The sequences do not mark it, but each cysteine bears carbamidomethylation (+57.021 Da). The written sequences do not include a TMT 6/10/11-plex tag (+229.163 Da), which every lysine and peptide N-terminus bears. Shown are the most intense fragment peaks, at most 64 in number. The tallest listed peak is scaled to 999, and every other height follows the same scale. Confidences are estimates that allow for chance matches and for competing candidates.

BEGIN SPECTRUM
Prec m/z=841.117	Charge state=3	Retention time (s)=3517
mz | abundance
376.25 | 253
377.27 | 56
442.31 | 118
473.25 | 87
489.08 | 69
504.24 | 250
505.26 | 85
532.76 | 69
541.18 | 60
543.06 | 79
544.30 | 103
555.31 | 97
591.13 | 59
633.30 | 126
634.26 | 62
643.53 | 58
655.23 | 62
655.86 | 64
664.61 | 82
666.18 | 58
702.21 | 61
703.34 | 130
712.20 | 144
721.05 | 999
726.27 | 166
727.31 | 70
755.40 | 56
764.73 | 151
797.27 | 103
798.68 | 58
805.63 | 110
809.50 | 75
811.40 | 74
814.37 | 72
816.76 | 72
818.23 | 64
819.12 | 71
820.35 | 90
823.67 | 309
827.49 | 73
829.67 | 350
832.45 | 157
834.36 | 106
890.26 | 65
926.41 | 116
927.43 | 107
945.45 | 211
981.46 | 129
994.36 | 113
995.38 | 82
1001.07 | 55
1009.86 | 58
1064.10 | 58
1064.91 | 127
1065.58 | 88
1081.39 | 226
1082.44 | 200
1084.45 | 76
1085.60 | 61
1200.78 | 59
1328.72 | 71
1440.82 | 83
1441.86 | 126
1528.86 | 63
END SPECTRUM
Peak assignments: 376.25 y1, 504.24 y2, 633.30 y3, 834.36 y5, 994.36 y6, 1081.39 y7, 541.18 y7^2, 442.31 b2, 555.31 b3, 726.27 b5, 926.41 b7, 1084.45 b9, 664.61 b11^2, 1440.82 b12, 721.05 b12^2, 764.73 b13^2, 945.45 b16^2, 703.34 y4-NH3, 755.40 b13-H2O^2, 1064.91 b18-H2O^2 or b18-NH3^2, 377.27 y1 isotope, 505.26 y2 isotope, 634.26 y3 isotope, 727.31 b5 isotope, 995.38 y6 isotope, 1085.60 b9 isotope
Assignment: LVLGNLSGTDQLSCNSEQK
Reliability: 0.99
PTMs: only the fixed ones
Chemical formula: C100[13C]8H183N27[15N]2O37S
Explained intensity: 52%
Source protein: Tyrosine-protein phosphatase non-receptor type 13 (PTPN13, Q12923)
Protein's organism: Homo sapiens
Measured neutral mass: 2520.329 Da

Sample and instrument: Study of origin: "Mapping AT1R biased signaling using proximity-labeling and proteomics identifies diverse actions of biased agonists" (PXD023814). Organism of origin: Homo sapiens. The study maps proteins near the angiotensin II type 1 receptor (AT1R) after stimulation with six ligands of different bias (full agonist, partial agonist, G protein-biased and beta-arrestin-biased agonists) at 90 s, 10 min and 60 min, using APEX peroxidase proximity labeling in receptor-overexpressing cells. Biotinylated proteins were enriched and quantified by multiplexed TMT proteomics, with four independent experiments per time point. Doxycycline-induced AT1R-APEX cells, biotin-phenol/H2O2 labeling, TCA precipitation, streptavidin enrichment, LysC/trypsin on-bead digestion, SL-TMT labeling and pooling, Sep-Pak C18; Orbitrap Fusion / Fusion Lumos LC-MS/MS. Conditions of this sample: material: cells (streptavidin-enriched proximity-labeled proteins); genotype: doxycycline-inducible AT1R-APEX overexpression; extract: biotin-streptavidin enrichment; method: TMT multiplexed labeling, Orbitrap. Digestion: trypsin. Fragmentation: CID. Low-resolution MS/MS; allow 0.5 m/z on fragment masses.